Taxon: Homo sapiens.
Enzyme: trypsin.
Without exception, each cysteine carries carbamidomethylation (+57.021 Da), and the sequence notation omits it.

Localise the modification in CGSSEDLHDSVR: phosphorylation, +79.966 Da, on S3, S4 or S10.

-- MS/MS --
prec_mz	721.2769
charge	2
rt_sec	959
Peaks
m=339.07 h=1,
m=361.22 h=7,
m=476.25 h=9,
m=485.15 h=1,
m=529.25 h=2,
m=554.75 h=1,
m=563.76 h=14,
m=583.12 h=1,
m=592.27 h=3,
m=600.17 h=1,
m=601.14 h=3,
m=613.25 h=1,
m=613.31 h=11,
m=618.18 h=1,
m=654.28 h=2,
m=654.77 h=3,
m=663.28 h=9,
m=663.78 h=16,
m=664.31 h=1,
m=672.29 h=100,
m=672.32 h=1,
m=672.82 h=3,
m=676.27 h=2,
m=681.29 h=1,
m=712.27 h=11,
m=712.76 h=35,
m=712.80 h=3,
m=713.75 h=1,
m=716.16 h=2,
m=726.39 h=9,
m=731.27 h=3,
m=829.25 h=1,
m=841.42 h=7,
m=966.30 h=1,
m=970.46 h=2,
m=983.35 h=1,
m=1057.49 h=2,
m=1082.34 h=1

Ion(s) y9^2+ at 529.25 and y9 at 1057.49: match for S3, no match for S4. y4 at 476.25, y5 at 613.31 and y6 at 726.39 will fit S3 but will not fit S10. It sits on S3: CGS(ph)SEDLHDSVR.

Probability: 0.99
Identified fragments: [(672.29, "parent-H3PO4^2+"), (712.76, "parent-NH3^2+"), (563.76, "y10-H3PO4^2+"), (613.31, "y5"), (712.27, "parent-H2O^2+"), (476.25, "y4"), (726.39, "y6"), (361.22, "y3"), (841.42, "y7"), (601.14, "b5"), (731.27, "b7-H3PO4"), (592.27, "y11-H3PO4^2+"), (1057.49, "y9"), (970.46, "y8"), (529.25, "y9^2+"), (716.16, "b6"), (829.25, "b7"), (966.30, "b8"), (983.35, "b9-H3PO4"), (618.18, "b6-H3PO4"), (583.12, "b5-H2O")]